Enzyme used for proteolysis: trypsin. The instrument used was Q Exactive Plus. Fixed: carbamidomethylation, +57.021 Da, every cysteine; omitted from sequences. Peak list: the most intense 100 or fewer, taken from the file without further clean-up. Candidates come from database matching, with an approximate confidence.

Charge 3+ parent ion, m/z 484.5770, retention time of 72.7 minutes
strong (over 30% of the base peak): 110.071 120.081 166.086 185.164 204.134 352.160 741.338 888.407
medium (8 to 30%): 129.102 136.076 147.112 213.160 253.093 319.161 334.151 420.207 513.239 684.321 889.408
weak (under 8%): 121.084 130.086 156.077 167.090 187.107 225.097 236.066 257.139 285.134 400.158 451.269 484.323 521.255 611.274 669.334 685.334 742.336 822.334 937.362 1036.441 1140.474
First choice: VLVDHFGYTTDGK (99%)
Precursor error: -0.1 ppm
Share of listed intensity explained: 88%
Bonds covered: 10 of 12
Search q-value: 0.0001
Measured neutral mass: 1450.709 Da
Order taken from the database: V1-L2, V3-D4
Matched peaks: 110.071 is Imm-H, 120.081 is Imm-F, 121.084 is Imm-F M+1, 129.102 is y1-H2O, 130.086 is y1-NH3, 136.076 is Imm-Y, 147.112 is y1, 185.164 is a2, 187.107 is y2-NH3, 204.134 is y2, 213.160 is b2, 225.097 is DH-CO internal, 253.093 is DH internal, 257.139 is HF-CO internal, 285.134 is HF internal, 319.161 is y3, 334.151 is y6-NH3²⁺, 352.160 is VDH internal, 400.158 is DHF internal, 420.207 is y4, 513.239 is y9²⁺, 521.255 is y5, 611.274 is y11-H2O²⁺, 684.321 is y6, 741.338 is y7, 742.336 is y7 M+1, 888.407 is y8, 889.408 is y8 M+1